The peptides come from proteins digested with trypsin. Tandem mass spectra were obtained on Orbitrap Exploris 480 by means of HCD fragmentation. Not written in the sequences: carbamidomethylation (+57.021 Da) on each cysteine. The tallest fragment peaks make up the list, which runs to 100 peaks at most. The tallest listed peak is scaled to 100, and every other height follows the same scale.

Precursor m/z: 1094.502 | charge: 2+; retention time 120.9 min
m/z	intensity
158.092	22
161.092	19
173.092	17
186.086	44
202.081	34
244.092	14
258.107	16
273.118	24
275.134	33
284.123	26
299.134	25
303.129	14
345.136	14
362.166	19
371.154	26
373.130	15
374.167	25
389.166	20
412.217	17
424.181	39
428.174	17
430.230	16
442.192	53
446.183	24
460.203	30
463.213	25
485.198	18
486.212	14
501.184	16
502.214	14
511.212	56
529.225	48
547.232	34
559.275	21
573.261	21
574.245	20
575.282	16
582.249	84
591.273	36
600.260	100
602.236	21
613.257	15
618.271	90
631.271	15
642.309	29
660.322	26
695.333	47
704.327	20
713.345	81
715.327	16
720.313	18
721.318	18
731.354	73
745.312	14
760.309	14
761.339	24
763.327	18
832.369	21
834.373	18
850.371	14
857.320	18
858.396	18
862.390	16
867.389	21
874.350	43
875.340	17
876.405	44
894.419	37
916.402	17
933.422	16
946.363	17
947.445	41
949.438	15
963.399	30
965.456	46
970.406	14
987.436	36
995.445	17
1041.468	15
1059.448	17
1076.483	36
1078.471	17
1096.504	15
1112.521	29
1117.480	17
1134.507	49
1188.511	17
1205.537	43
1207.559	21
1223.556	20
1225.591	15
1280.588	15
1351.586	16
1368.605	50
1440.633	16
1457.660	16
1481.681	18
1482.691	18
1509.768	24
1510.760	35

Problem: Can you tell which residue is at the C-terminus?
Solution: A = alanine.

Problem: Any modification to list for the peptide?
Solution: Negative.

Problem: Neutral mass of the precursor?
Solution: 2186.989 Da; that is (m/z − 1.00728) times 2.

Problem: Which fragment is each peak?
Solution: 161.092 is y2, 275.134 is y3, 362.166 is y4, 463.213 is y5, 591.273 is y6, 720.313 is y7, 963.399 is y9, 1076.483 is y10, 1223.556 is y11, 1457.660 is y13, 173.092 is b2, 389.166 is b4, 460.203 is b5, 547.232 is b6, 618.271 is b7, 731.354 is b8, 894.419 is b9, 965.456 is b10, 1112.521 is b11, 258.107 is y3-NH3, 345.136 is y4-NH3, 446.183 is y5-NH3, 573.261 is y6-H2O, 574.245 is y6-NH3, 946.363 is y9-NH3, 1059.448 is y10-NH3, 1205.537 is y11-H2O, 1440.633 is y13-NH3, 284.123 is b3-H2O, 371.154 is b4-H2O, 442.192 is b5-H2O, 529.225 is b6-H2O, 600.260 is b7-H2O, 713.345 is b8-H2O, 876.405 is b9-H2O, 947.445 is b10-H2O, 158.092 is int. NA-CO, 186.086 is int. NA, 202.081 is int. SN, 244.092 is int. NE, 273.118 is int. SNA, 303.129 is int. TSN, 374.167 is int. TSNA

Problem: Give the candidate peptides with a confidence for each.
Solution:
1. ATESASAIYAFLNEEQTSNAA, probability 0.99

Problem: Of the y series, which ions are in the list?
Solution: y2, y3, y4, y5, y6, y7, y9, y10, y11 and y13.

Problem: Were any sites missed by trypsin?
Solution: Zero.